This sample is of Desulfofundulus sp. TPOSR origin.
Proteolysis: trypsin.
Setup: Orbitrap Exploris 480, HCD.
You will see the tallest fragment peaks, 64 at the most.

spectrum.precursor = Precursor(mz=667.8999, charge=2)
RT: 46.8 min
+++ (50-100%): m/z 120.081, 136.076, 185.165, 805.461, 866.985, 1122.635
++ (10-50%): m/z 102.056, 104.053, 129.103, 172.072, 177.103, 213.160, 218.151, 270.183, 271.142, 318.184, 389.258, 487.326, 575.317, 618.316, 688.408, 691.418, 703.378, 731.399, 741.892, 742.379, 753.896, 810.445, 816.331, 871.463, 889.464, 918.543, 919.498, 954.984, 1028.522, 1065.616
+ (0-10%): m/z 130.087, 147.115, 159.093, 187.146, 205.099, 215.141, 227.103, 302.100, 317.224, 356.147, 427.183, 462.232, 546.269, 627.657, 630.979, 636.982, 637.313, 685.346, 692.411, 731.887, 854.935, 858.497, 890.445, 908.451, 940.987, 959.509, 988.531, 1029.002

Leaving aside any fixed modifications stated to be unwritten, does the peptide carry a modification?
Modifications to report: none.

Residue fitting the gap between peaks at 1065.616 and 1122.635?
A residue mass of 57.021, that of glycine (G), matches the observed gap of 57.019.

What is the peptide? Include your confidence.
VIGFLNGFGGLIK - near certain

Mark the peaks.
y1 147.115 | y5 487.326 | y7 691.418 | y8 805.461 | y9 918.543 | y10 1065.616 | y11 1122.635 | b2 213.160 | b3 270.183 | y1-H2O 129.103 | y1-NH3 130.087 | a2 185.165 | internal IGF 318.184 | Imm-F 120.081

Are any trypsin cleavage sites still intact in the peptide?
It has none.

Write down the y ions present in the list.
y1, y5, y7, y8, y9, y10 and y11.

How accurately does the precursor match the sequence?
Theoretical m/z = 667.8952, thus error = +7.1 ppm.